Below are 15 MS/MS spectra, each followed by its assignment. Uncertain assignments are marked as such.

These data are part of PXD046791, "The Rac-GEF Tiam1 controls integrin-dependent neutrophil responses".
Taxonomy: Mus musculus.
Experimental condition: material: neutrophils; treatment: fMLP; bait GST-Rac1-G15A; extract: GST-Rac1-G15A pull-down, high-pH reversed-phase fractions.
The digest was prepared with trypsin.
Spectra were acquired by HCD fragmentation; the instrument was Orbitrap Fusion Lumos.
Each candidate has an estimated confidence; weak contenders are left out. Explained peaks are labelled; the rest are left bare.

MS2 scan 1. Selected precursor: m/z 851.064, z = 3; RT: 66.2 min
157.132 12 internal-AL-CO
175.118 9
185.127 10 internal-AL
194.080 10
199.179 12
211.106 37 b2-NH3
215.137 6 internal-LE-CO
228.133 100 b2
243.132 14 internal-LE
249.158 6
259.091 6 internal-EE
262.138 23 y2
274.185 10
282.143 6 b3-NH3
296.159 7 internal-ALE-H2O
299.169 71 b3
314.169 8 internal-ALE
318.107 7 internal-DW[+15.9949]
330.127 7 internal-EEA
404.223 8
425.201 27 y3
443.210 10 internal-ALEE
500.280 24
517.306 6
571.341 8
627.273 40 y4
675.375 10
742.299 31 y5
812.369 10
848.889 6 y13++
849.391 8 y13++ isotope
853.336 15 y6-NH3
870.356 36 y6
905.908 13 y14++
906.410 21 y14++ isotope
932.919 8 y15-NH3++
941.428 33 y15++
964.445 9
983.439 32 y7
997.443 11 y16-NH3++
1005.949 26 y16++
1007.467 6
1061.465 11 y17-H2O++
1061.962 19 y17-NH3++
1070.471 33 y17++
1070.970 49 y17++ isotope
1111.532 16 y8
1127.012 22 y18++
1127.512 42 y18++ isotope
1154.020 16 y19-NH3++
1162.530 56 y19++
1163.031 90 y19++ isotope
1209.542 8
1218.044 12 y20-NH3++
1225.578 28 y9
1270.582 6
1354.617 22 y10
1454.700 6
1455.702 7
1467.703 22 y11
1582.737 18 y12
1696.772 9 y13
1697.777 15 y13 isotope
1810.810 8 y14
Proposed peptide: VQALEEANNDLENKIQDW[+15.9949]YDK
P(correct): 0.90
Other candidates: n/a
Chemical formula: C110H167N29O41 | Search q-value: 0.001

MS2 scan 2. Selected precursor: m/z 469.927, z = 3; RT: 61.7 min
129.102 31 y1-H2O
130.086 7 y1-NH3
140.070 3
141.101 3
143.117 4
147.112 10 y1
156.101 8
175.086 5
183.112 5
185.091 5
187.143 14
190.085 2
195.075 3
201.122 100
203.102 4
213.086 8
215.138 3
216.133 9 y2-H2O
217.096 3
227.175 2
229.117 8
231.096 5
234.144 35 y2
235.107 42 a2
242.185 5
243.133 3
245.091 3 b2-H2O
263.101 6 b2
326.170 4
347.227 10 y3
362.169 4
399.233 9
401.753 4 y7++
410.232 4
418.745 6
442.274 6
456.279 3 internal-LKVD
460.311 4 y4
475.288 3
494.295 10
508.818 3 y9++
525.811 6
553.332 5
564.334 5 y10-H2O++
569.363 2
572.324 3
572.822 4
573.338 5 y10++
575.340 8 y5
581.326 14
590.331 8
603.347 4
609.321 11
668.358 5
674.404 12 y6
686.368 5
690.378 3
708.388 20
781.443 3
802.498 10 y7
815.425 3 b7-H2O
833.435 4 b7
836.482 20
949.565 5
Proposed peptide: DFETLKVDLLSK
P(correct): 0.75
Other candidates: n/a

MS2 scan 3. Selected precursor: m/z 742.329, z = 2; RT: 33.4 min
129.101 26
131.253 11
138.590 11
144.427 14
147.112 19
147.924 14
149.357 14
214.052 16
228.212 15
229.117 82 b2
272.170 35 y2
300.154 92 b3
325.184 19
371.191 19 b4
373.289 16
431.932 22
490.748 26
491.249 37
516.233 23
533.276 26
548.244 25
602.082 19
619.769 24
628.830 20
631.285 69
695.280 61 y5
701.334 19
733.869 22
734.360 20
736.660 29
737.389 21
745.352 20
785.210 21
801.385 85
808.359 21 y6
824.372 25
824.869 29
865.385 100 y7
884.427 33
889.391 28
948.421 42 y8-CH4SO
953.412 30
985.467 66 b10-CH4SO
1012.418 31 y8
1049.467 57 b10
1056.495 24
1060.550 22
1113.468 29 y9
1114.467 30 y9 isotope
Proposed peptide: LDAATM[+15.9949]GIMEM[+31.9898]PR
P(correct): 0.65
Other candidates: LDAATM[+15.9949]GIM[+31.9898]EMPR (0.25)
These differ only in where the modification sits.

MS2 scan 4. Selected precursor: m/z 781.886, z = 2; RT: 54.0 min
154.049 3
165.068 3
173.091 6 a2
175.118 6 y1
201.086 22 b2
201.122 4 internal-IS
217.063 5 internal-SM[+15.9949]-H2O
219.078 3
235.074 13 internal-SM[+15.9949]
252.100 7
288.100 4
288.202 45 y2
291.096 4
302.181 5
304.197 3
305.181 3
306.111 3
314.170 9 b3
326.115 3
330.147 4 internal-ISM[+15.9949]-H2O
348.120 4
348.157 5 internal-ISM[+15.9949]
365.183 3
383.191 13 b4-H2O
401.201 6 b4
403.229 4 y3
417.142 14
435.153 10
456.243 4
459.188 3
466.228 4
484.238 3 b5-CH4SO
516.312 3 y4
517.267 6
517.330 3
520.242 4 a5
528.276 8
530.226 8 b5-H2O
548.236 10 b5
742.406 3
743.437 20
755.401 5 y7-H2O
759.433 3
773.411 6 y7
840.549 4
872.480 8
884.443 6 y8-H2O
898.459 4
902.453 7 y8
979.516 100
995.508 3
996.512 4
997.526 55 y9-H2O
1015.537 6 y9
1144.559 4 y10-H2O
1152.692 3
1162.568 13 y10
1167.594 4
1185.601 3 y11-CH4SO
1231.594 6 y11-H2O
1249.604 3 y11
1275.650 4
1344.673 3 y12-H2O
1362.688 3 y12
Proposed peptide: AEISM[+15.9949]LEGAELDIR
P(correct): 0.75
Other candidates: n/a

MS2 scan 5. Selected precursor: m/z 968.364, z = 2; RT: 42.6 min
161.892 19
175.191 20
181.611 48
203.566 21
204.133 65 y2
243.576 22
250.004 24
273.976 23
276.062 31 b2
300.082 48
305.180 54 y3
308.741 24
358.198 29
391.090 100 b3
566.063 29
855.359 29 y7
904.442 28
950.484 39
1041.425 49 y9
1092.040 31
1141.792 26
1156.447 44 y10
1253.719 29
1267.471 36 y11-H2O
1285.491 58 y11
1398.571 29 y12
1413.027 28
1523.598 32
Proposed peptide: DC[+57.0215]DFLEDGEERNC[+47.9847]TGK
P(correct): 0.85
Other candidates: n/a
Chemical formula: C74H114N22O35S2 | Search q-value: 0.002

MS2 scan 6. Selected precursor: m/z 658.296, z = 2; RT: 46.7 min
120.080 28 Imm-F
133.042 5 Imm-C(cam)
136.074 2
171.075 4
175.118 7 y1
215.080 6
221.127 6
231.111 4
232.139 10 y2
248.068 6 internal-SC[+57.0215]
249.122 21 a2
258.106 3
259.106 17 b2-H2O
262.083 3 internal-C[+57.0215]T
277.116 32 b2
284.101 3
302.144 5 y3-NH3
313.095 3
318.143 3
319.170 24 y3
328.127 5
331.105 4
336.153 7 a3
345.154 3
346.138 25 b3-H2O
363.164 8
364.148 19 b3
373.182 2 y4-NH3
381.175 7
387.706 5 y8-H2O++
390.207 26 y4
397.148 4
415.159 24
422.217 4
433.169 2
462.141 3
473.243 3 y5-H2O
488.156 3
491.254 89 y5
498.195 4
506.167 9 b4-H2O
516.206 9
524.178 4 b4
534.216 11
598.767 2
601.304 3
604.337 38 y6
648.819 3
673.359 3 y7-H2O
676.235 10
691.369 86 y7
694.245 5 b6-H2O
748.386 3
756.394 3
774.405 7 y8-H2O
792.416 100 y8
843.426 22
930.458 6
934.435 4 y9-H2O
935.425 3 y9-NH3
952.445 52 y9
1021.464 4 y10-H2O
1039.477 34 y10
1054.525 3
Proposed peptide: [+27.9949]-TFSC[+57.0215]TSITASGR
P(correct): 0.85
Other candidates: n/a
Chemical formula: C53H86N16O21S | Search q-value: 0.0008

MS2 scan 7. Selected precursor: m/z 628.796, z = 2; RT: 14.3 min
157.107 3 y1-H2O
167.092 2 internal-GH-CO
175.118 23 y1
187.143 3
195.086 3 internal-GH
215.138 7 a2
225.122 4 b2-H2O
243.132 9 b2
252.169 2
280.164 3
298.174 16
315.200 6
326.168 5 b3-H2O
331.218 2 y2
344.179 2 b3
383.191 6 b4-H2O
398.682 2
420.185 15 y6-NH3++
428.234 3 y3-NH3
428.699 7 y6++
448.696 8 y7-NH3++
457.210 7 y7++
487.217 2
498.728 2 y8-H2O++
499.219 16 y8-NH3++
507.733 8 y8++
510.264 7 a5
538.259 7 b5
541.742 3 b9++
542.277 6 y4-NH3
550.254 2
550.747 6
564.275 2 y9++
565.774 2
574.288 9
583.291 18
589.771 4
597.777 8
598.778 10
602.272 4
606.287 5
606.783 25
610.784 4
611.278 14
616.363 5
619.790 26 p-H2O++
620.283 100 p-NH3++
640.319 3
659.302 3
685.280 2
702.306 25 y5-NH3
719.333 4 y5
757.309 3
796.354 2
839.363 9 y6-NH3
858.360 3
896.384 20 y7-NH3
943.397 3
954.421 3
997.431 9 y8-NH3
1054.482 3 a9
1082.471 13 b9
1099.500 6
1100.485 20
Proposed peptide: [+27.9949]-TITGHC[+57.0215]NNRR
P(correct): 0.85
Other candidates: n/a
Chemical formula: C48H81N21O17S | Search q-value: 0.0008

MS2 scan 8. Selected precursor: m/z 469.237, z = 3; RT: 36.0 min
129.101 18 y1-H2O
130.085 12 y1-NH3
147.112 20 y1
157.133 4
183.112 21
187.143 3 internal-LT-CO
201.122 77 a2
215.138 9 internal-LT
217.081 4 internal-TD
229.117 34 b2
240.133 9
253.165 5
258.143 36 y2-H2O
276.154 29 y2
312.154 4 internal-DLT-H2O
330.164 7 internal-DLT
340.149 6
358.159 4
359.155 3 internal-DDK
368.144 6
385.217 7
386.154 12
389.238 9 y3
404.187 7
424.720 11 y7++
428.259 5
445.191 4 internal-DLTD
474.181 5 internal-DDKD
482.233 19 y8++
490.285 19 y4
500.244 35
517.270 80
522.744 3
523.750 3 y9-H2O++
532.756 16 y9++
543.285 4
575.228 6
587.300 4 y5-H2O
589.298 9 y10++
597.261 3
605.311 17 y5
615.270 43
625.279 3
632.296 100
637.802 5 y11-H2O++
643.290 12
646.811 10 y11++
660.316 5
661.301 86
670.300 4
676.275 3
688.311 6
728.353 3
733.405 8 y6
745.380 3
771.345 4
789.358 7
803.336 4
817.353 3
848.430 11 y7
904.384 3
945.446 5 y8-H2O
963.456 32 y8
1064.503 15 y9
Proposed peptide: LDLTDDKDTIEK
P(correct): 0.75
Other candidates: n/a

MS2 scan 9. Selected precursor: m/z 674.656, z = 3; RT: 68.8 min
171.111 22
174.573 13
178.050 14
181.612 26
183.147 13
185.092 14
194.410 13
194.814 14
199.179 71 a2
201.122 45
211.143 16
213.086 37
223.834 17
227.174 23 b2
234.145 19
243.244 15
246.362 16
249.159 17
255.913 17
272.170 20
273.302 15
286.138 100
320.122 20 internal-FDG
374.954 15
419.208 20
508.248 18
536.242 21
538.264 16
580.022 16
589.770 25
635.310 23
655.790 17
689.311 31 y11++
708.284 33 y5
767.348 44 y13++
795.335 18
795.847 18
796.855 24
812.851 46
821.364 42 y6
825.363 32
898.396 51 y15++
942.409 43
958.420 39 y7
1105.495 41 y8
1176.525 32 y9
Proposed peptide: IIFDGVNSAFHLW[+15.9949]C[+57.0215]NGR
P(correct): 0.70
Other candidates: n/a

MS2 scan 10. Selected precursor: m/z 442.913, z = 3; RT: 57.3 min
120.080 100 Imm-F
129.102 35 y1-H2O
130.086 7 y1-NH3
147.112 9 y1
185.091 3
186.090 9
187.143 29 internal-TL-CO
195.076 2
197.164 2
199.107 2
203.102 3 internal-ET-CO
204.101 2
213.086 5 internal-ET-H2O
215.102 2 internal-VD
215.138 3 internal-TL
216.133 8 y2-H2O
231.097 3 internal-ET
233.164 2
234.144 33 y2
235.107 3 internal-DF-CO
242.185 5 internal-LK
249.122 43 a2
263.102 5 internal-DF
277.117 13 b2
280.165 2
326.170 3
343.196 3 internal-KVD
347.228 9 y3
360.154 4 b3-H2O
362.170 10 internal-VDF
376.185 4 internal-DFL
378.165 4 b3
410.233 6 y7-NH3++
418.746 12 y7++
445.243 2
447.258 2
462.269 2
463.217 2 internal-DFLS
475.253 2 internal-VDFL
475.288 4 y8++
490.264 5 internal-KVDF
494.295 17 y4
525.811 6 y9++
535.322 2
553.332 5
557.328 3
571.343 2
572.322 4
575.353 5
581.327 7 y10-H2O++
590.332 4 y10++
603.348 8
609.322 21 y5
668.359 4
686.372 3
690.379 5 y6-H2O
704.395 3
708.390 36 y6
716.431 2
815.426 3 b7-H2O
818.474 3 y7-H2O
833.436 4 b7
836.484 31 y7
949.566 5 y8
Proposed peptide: FETLKVDFLSK
P(correct): 0.99
Other candidates: n/a
Chemical formula: C63H99N13O18 | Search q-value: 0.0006

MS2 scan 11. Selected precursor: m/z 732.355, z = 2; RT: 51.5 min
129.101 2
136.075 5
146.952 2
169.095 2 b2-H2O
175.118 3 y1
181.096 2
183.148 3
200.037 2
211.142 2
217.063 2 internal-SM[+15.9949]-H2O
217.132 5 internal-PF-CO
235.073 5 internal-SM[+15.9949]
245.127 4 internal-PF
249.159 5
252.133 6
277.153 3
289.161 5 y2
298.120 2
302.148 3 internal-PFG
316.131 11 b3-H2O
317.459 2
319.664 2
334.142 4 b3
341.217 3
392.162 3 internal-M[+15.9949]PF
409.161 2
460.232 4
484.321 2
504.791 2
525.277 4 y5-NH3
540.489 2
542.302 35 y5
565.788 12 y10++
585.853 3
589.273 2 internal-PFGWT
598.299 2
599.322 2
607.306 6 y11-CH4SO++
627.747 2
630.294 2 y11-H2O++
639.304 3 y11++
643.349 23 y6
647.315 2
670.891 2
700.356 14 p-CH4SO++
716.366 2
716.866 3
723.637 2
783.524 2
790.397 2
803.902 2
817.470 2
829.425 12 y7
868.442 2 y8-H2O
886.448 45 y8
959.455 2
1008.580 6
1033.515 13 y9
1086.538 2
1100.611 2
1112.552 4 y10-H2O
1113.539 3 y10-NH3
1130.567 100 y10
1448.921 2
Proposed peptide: VSM[+15.9949]PFGWTPGVNR
P(correct): 0.99
Other candidates: n/a
Chemical formula: C66H98N18O18S | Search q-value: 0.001

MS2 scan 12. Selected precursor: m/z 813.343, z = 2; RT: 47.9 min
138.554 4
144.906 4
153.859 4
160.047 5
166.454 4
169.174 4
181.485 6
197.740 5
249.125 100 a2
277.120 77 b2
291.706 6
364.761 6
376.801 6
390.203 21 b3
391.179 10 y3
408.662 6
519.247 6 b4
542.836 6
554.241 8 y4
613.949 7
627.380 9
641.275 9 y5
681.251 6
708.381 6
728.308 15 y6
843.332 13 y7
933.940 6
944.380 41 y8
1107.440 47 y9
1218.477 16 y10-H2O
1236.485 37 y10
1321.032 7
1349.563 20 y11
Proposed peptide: M[+31.9898]LLEYTDSSYDEK
P(correct): 0.90
Other candidates: n/a
Chemical formula: C69H104N14O29S | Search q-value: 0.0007

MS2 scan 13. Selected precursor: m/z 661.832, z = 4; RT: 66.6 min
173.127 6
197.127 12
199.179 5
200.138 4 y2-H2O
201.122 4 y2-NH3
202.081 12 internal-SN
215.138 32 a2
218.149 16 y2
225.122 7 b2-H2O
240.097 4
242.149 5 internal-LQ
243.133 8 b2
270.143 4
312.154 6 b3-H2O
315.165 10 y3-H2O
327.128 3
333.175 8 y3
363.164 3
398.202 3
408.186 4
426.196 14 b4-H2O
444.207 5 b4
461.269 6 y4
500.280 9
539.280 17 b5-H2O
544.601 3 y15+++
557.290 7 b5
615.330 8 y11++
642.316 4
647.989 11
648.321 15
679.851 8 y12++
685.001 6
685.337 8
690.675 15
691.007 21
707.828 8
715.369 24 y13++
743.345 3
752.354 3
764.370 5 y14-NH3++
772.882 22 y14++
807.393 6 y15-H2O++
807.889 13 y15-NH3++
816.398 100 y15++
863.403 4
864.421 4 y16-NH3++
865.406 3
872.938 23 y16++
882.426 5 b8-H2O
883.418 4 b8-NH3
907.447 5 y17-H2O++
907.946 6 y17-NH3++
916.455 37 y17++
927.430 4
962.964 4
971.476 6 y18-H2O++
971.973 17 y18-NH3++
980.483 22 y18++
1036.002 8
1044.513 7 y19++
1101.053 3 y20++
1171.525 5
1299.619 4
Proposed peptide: Q[+0.9840]ISNLQQSISDAEQRGENALKDAK
P(correct): 0.70
Other candidates: QISN[+0.9840]LQQSISDAEQRGENALKDAK (0.30)
These differ only in where the modification sits.

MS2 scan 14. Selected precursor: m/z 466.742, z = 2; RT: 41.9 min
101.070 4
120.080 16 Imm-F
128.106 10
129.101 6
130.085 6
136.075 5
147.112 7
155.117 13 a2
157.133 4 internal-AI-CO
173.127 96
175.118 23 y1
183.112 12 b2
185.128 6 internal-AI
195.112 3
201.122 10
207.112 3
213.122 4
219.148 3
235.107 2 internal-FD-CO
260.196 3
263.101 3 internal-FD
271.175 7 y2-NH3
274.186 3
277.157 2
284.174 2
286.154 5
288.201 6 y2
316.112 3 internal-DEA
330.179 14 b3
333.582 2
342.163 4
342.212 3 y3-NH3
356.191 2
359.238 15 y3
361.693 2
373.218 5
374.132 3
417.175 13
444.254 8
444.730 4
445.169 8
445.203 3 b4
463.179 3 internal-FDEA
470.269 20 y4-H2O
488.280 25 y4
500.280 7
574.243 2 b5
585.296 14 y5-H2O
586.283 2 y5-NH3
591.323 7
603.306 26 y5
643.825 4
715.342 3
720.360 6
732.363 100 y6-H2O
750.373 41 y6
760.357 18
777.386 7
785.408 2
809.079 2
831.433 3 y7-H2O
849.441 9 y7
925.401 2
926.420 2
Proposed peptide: T[-18.0106]VFDEAIR
P(correct): 0.80
Other candidates: TVFD[-18.0106]EAIR (0.10)
These differ only in where the modification sits.

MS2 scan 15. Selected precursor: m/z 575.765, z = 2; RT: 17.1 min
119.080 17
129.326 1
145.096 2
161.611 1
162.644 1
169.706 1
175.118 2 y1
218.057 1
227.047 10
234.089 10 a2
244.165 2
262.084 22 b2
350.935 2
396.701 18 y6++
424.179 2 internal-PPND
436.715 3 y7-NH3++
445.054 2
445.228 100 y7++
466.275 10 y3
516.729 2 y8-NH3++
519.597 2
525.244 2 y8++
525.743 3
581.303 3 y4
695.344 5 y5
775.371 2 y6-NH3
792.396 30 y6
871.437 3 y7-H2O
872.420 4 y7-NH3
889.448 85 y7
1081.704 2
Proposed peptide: TC[+57.0215]PPNDKYR
P(correct): 0.99
Other candidates: n/a
Chemical formula: C48H75N15O16S | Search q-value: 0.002